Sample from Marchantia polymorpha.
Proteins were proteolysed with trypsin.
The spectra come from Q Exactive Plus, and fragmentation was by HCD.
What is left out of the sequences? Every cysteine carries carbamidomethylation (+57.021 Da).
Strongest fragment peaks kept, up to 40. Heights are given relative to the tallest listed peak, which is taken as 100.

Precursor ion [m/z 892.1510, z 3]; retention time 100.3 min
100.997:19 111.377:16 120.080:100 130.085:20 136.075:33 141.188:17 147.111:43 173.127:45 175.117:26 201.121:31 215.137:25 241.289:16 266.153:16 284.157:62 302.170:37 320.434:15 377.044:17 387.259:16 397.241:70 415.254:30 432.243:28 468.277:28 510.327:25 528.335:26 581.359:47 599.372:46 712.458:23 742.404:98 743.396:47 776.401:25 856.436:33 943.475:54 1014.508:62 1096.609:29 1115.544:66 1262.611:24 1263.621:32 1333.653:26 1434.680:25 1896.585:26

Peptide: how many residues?
Residue count: 26.

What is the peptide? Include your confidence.
SLTLLALSNDVLTAFTASNPNVDAVK
ID confidence: very high

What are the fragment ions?
m/z 147.111: y1 +K
m/z 432.243: y4 +DAV
m/z 742.404: y7 +PNV
m/z 856.436: y8 +N
m/z 943.475: y9 +S
m/z 1014.508: y10 +A
m/z 1115.544: y11 +T
m/z 1262.611: y12 +F
m/z 1333.653: y13 +A
m/z 201.121: b2 +SL
m/z 302.170: b3 +T
m/z 415.254: b4 +L
m/z 528.335: b5 +L
m/z 599.372: b6 +A
m/z 712.458: b7 +L
m/z 130.085: y1-NH3
m/z 284.157: b3-H2O
m/z 397.241: b4-H2O
m/z 510.327: b5-H2O
m/z 581.359: b6-H2O
m/z 173.127: a2
m/z 387.259: a4
m/z 215.137: int(LT)
m/z 120.080: imm(F)
m/z 1263.621: y12 isotope

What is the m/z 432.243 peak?
What appears at m/z 432.243 is y4, namely the last 4 residues (DAVK), charge 1+.

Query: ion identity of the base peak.
The peak at m/z 120.080 comes from imm(F), that is, the immonium ion of phenylalanine.

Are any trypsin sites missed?
None were missed.

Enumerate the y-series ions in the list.
y1, y4, y7, y8, y9, y10, y11, y12 and y13.